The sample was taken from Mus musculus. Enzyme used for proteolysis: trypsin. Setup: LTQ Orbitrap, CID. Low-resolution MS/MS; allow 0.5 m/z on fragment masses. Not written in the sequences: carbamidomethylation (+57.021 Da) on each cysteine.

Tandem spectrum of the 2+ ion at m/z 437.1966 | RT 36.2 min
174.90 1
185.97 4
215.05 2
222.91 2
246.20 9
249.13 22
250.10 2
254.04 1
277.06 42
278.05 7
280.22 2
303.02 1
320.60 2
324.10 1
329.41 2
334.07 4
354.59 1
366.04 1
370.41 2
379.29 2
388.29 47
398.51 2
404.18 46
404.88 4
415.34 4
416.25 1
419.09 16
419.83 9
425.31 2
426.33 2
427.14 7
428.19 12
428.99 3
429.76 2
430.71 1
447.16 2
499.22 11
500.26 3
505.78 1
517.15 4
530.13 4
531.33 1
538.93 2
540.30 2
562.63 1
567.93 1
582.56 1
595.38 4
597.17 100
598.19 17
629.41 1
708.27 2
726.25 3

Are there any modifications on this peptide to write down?
Yes, the peptide bears phosphorylation on T5.

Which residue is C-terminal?
It is arginine (R).

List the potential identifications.
1. FEGLT[Phospho]AR - 0.99

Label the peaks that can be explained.
246.20 -> y2; 249.13 -> a2; 277.06 -> b2; 334.07 -> b3; 388.29 -> precursor-H3PO4++; 419.09 -> a4; 427.14 -> y3; 428.19 -> precursor-H2O++; 447.16 -> b4; 499.22 -> y5-H3PO4; 500.26 -> y5-H3PO4 13C; 530.13 -> b5-H3PO4; 597.17 -> y5; 598.19 -> y5 13C; 708.27 -> y6-H2O; 726.25 -> y6

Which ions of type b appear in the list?
b2, b3 and b4.

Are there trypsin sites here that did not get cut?
None were missed.

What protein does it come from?
Serine/threonine-protein kinase 38 (Stk38, Q91VJ4), residues 448 to 454.

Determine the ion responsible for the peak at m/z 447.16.
Assignment for m/z 447.16: b4, i.e. the first 4 residues (FEGL), charge 1+.